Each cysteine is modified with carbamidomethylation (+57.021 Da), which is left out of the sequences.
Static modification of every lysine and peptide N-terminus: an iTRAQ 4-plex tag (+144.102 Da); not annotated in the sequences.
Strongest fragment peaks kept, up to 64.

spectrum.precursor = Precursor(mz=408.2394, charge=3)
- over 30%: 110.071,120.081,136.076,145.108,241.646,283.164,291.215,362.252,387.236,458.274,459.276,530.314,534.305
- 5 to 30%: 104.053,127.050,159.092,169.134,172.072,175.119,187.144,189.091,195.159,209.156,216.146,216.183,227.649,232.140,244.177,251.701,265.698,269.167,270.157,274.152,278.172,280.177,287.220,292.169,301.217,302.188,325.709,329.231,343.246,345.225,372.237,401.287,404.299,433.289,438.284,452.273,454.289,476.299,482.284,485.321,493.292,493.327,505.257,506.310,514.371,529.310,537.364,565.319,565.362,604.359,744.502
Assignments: 291.215: y1, 362.252: y2, 493.292: y3, 274.152: b1, 387.236: b2, 534.305: b3, 345.225: y2-NH3, 506.310: a3, 104.053: immonium M, 120.081: immonium F, 145.108: intact tag
Assignment: EIFPVMAK (prob. 0.98)
Modified residues: only the fixed ones | Precursor error: -5.8 ppm | Intensity explained: 32% | Bonds covered: 6 of 7 | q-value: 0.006 | Protein: Mannose-1-phosphate guanylyltransferase catalytic subunit beta (Gmppb, Q8BTZ7) | Protein positions: 196-203

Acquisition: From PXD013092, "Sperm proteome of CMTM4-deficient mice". Sample: Mus musculus. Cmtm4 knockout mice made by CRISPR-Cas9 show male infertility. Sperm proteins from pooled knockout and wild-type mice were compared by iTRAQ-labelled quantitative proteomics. Protease for the digest: trypsin. The spectra were recorded on Q Exactive.